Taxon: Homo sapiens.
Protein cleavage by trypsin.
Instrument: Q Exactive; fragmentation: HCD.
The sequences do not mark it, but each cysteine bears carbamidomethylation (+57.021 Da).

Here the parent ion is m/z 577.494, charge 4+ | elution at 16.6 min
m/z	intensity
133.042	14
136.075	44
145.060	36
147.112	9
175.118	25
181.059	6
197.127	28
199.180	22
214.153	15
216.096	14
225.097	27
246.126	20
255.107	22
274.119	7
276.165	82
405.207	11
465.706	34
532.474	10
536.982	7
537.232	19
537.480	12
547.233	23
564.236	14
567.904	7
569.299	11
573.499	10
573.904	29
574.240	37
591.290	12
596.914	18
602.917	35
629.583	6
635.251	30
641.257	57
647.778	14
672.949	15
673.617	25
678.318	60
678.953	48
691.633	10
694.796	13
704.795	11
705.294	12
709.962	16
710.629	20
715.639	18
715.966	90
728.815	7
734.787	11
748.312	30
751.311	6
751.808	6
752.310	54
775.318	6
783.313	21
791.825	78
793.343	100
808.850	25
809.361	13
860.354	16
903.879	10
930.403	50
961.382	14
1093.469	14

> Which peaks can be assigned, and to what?
ion	m/z
y1+	175.118
y2+	276.165
y3+	405.207
y4+	591.290
y5+	678.318
y6+	793.343
y7+	930.403
y7++	465.706
y8+	1093.469
y8++	547.233
y10++	647.778
y11++	704.795
y12++	748.312
y13++	791.825
y14++	860.354
y14+++	573.904
y15++	903.879
y15+++	602.917
y16++	961.382
y16+++	641.257
y17+++	678.953
b2+	145.060
y13-NH3++	783.313
b3-H2O+	255.107
internal-SQ	216.096
internal-SH	225.097
internal-SW	274.119
immonium Y	136.075
y14+++ iso1	574.240
y11++ iso1	705.294

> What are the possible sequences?
1) GSQIDSHSSNSNYHDSWETR (high)